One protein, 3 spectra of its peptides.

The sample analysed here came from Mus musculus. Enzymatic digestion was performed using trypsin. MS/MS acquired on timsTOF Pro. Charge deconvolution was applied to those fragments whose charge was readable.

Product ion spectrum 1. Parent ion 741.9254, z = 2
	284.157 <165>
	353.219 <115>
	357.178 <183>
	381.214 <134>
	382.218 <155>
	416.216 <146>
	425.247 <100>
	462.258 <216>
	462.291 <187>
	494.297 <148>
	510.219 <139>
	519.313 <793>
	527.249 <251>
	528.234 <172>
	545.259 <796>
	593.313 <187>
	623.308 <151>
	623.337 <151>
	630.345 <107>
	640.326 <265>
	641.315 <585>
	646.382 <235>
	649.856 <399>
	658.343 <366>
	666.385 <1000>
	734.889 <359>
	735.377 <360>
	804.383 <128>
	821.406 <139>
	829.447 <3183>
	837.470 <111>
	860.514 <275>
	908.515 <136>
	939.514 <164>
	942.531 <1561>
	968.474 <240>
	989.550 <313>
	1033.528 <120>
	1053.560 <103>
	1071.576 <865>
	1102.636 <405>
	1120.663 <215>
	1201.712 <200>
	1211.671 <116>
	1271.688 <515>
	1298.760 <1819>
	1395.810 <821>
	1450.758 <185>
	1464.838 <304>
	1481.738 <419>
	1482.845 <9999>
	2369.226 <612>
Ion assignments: 353.219 (a4), 381.214 (b4), 462.258 (y4), 494.297 (b5), 623.337 (b6), 646.382 (y6), 837.470 (b7), 860.514 (y7), 908.515 (b8), 989.550 (y8), 1102.636 (y9), 1120.663 (b10), 1201.712 (y10), 1298.760 (y11), 1395.810 (y12), 1482.845 (parent)
Matches:
- SPPVLEK(+86.04)AIVSEK	good

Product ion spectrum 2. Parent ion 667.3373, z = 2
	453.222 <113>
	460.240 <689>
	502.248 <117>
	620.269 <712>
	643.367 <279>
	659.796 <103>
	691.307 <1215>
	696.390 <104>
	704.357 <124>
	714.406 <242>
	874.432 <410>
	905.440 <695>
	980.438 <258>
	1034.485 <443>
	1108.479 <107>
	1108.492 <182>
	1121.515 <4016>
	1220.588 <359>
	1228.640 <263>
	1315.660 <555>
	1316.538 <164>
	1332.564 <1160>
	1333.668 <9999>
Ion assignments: 453.222 (y7^2), 460.240 (y4), 502.248 (int. SEK(+86.04)A), 620.269 (y5), 643.367 (b5), 691.307 (y6), 696.390 (b6-18), 714.406 (b6), 874.432 (b7), 905.440 (y7), 1034.485 (y8), 1121.515 (y9), 1220.588 (y10), 1333.668 (parent)
Matches:
- LVSEK(+86.04)AC(+57.02)PSEK	good

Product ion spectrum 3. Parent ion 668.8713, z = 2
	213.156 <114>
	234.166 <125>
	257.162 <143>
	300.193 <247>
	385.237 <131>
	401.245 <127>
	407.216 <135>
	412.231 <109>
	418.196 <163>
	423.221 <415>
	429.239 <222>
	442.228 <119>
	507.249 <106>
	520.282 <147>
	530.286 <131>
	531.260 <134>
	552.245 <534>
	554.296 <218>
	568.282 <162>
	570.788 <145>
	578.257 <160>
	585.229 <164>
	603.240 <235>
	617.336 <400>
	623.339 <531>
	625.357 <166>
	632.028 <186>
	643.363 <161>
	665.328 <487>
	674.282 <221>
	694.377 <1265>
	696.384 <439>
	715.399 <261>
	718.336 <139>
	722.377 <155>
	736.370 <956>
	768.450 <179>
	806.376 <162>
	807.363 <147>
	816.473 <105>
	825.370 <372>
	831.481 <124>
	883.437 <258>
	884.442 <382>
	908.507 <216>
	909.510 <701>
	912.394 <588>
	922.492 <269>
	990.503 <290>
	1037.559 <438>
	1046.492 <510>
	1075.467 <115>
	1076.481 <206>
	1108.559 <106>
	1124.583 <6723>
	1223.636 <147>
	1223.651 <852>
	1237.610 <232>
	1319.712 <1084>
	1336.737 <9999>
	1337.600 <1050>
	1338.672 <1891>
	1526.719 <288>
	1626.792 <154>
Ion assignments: 213.156 (b2), 300.193 (b3), 423.221 (y3), 429.239 (b4), 623.339 (y5), 625.357 (b5-18), 643.363 (b5), 694.377 (y6), 696.384 (b6-18), 908.507 (y7), 1037.559 (y8), 1124.583 (y9), 1223.651 (y10), 1336.737 (parent)
Matches:
- LVSEK(+86.04)ASIFEK	good

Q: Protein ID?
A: Ladinin-1 (Lad1, P57016).

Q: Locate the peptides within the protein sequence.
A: LVSEKACPSEK (200-210), SPPVLEKAIVSEK (259-271), LVSEKASIFEK (277-287).

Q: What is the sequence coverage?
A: Of 528 residues, they cover 35 (7%).